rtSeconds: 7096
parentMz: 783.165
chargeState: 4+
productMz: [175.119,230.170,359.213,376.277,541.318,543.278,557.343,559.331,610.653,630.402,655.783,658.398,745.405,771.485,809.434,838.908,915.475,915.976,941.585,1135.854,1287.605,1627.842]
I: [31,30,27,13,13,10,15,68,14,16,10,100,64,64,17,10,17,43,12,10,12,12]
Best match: (+229.16)-ELSVLLGMLDPDERDK(+229.16)DGMPLTAR
Assignment confidence: high, 90%
Other possibilities: none
Modifications: a TMT 6/10/11-plex tag on the N-terminus and a TMT 6/10/11-plex tag on K16; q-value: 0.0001; From protein: Peroxiredoxin-6 (prdx6, Q6PBK9); Protein positions: 108-131; Order taken from the database: L2-S3, L6-G7, M8-D10, P11-D12, E13-D17, G18-M19, P20-A23
Fragment annotation:
  175.119 y1
  230.170 whole tag
  359.213 b1
  541.318 b3-18
  557.343 y5
  559.331 b3
  610.653 y14(3+)
  630.402 a4
  658.398 b4
  745.405 y7
  771.485 b5
  809.434 y12(2+)
  915.475 y14(2+)
  941.585 b7

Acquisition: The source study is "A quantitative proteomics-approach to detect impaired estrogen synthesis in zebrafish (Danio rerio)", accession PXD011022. The sample under study is from Danio rerio. Tissue homogenized in urea/thiourea/CHAPS/TEAB; TCEP reduction, iodoacetamide alkylation, overnight trypsin digestion; TMT-6plex labelling and pooling; nanoLC gradient 5–95% acetonitrile, data-dependent acquisition on Q Exactive. Experimental condition: material: testis; time: 21 days exposure. Peptides were generated by digestion with trypsin. Instrument = Q Exactive.